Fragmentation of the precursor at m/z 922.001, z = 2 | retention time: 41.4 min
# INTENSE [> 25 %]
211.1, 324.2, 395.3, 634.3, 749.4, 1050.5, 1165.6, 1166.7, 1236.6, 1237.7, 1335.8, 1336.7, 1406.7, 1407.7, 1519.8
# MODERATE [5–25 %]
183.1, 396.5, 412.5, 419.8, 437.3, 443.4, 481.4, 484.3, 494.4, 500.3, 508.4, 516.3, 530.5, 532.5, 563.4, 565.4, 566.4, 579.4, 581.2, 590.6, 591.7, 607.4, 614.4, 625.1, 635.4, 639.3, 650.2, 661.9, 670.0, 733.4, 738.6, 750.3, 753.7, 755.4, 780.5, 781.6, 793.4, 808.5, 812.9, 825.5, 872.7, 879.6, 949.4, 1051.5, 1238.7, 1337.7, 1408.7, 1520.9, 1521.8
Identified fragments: y4 = 563.4, y5 +A = 634.3, y6 +D = 749.4, y8 +AE = 949.4, y9 +T = 1050.5, y10 +D = 1165.6, y11 +A = 1236.6, y12 +V = 1335.8, y13 +A = 1406.7, y14 +L = 1519.8, b2 +LP = 211.1, b3 +L = 324.2, b4 +L = 437.3, b5 +A = 508.4, b6 +V = 607.4, b8 +AD = 793.4, b14 = 1408.7, a2 = 183.1, a6 = 579.4, y5 isotope = 635.4, y6 isotope = 750.3, y9 isotope = 1051.5, y10 isotope = 1166.7, y11 isotope = 1237.7, y12 isotope = 1336.7, y13 isotope = 1407.7, y14 isotope = 1520.9
First choice: LPLLAVADTAEDAQFLR
How sure: almost certain
Competing matches: -
PTMs: none
Formula: C83H135N21O26
Calculated mass: 1841.9887 Da
Backbone bonds with an ion: 12 of 16
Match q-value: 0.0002
Precursor neutral mass: 1841.987 Da
Residues whose order the peaks leave open: L1-P2, A10-E11, F15-R17

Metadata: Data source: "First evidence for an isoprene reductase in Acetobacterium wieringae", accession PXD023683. Sample conditions: organism: enrichment culture (Acetobacterium wieringae and Comamonas sp.); material: cells; medium: H2/bicarbonate minimal medium; treatment: no isoprene; time: 10 days. Enzymatic digestion was performed using trypsin. MS2 spectra: HCD, acquired on Orbitrap Fusion Lumos. Fragments were measured at unit resolution, so match them within 0.5 m/z.